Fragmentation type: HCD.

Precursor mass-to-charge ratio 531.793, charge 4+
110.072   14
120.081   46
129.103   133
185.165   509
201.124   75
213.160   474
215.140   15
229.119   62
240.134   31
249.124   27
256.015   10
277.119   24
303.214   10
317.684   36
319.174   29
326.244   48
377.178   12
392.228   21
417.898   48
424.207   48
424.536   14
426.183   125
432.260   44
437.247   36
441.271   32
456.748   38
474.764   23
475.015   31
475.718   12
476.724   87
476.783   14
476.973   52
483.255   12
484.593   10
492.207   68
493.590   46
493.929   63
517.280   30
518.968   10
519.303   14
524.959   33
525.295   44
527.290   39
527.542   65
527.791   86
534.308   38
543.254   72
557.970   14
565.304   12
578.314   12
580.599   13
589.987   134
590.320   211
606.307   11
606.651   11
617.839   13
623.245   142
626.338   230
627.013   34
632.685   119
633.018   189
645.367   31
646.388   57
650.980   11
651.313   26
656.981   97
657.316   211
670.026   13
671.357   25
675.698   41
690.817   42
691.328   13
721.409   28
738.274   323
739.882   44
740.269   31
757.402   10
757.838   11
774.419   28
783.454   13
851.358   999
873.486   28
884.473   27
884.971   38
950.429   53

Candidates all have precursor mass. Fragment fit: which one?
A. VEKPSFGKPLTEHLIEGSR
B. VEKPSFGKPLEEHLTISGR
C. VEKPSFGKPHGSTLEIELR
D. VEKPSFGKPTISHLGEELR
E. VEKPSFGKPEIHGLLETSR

Option B. The b and y ions that match come to 10 for A, 18 for B, 9 for C, 10 for D and 10 for E.

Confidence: secure, 99%
Ions assigned: 319.174 is y3, 432.260 is y4, 646.388 is y6, 783.454 is y7, 392.228 is y7^2, 456.748 is y8^2, 626.338 is y11^2, 417.898 is y11^3, 884.473 is y16^2, 589.987 is y16^3, 632.685 is y17^3, 474.764 is y17^4, 675.698 is y18^3, 229.119 is b2, 873.486 is b8, 437.247 is b8^2, 671.357 is b12^2, 739.882 is b13^2, 493.590 is b13^3, 201.124 is a2, 527.290 is prec-H2O^4, 527.542 is prec-NH3^4, 517.280 is internal PSFGK, 110.072 is immonium H, 120.081 is immonium F, 475.015 is y17^4+i, 527.791 is prec-NH3^4+i, 590.320 is y16^3+i, 633.018 is y17^3+i, 884.971 is y16^2+i